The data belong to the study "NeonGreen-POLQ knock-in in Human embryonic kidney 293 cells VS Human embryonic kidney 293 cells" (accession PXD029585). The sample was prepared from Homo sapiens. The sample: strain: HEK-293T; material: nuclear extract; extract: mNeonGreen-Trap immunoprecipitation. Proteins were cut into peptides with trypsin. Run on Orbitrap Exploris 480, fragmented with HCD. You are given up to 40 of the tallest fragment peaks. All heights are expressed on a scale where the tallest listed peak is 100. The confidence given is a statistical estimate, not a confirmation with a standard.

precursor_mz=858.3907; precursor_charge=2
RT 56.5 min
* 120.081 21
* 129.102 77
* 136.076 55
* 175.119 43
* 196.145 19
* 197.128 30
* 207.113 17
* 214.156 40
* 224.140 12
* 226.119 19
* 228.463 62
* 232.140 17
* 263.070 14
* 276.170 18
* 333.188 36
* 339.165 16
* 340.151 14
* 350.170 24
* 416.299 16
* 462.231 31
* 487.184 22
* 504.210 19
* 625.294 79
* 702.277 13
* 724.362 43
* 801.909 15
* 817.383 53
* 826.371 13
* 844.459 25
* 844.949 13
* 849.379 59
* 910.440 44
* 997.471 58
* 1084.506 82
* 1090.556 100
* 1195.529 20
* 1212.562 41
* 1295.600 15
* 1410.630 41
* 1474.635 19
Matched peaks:
- 175.119: y1 +R
- 232.140: y2 +G
- 333.188: y3 +T
- 462.231: y4 +E
- 625.294: y5 +Y
- 724.362: y6 +V
- 910.440: y7 +W
- 997.471: y8 +S
- 1084.506: y9 +S
- 1212.562: y10 +Q
- 1474.635: y12 +DM[+15.9949]
- 504.210: b4
- 1195.529: y10-NH3
- 1295.600: y11-CH4SO
- 1410.630: y12-CH4SO
- 224.140: b2-H2O
- 339.165: b3-H2O
- 340.151: b3-NH3
- 487.184: b4-NH3
- 702.277: b6-NH3
- 214.156: a2
- 849.379: p-H2O++
- 263.070: internal DM[+15.9949]
- 136.076: imm(Y)
Peptide call: QLDM[+15.9949]QSSWVYETGR [very high]
Modified residues: oxidation on M4; Chemical formula: C73H110N20O26S; Bonds covered: 11 of 13; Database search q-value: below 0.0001; Protein match: Zinc finger CCCH domain-containing protein 14 (ZC3H14, Q6PJT7); Position in protein: 246-259; Protein's organism: Homo sapiens; Residues whose order the peaks leave open: Q1-L2, D3-M4